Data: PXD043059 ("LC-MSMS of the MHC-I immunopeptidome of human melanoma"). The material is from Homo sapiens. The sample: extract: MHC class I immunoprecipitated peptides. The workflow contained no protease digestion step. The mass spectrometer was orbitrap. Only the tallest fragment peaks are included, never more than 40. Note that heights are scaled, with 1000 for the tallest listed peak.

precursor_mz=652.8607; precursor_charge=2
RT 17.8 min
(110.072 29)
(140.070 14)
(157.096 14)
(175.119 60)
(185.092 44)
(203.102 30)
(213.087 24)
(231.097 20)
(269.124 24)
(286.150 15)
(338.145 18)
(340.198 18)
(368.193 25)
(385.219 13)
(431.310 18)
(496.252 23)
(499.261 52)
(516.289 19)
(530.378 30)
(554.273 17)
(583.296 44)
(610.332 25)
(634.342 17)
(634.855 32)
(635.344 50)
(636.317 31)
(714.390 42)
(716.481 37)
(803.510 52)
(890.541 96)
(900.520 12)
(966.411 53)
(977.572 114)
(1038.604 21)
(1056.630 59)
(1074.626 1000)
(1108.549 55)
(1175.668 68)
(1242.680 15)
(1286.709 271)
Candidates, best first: {"ETPSSSSVVKKR": "99%"}
Mods: none
Theoretical neutral mass: 1303.7096 Da
Precursor error: -2.1 ppm
Matched intensity: 62%
Bonds covered: 9 of 11
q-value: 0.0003
From protein: Phosphatidate phosphatase LPIN1 (LPIN1, Q14693)
Observed mass: 1303.707 Da
Residues whose order the peaks leave open: S7-V8
Fragment assignments: 157.096 PS-CO internal; 175.119 y1; 185.092 PS internal; 203.102 a2; 213.087 b2-H2O; 231.097 b2; 431.310 y3; 530.378 y4; 716.481 y6; 803.510 y7; 890.541 y8; 977.572 y9; 1074.626 y10; 1175.668 y11